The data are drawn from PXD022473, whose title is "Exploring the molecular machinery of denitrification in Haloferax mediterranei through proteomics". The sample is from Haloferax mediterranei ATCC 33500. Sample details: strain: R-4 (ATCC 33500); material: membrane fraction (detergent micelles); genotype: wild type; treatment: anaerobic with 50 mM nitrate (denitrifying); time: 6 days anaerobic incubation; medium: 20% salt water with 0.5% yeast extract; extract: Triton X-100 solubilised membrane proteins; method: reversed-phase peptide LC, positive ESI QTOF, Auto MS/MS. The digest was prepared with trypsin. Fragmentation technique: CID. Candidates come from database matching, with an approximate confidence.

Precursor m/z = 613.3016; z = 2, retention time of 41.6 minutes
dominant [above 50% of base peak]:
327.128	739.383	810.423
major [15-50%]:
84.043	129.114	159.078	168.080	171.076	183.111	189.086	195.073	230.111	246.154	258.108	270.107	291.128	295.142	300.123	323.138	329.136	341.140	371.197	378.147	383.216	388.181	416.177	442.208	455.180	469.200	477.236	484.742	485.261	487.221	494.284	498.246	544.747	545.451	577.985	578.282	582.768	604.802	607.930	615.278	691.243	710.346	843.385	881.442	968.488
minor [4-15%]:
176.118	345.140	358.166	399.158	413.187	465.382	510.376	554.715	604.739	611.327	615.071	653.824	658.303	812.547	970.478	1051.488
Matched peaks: y2 246.154, y3 383.216, y4 498.246, y5 611.327, y7 739.383, y8 810.423, y9 881.442, y10 968.488, y10²⁺ 484.742, b3 258.108, b4 345.140, b5 416.177, b6 487.221, b8 615.278, b10 843.385, b12 1051.488, b4-H2O 327.128, b6-H2O 469.200, b9-H2O 710.346, a3 230.111, a5 388.181, int(SA) 159.078, Imm-R 129.114
Possible identities: {"AGESAAGALDHAR": "high"}
Mods: none | Elemental formula: C49H80N18O19 | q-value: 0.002 | Protein match: proline dehydrogenase (yusM, I3R1E5) | Protein positions: 11-23 | Organism: Haloferax mediterranei | Neutral mass: 1224.589 Da | Specificity: one end was not made by the enzyme | Order not shown by the fragments: A1-E3, G7-A8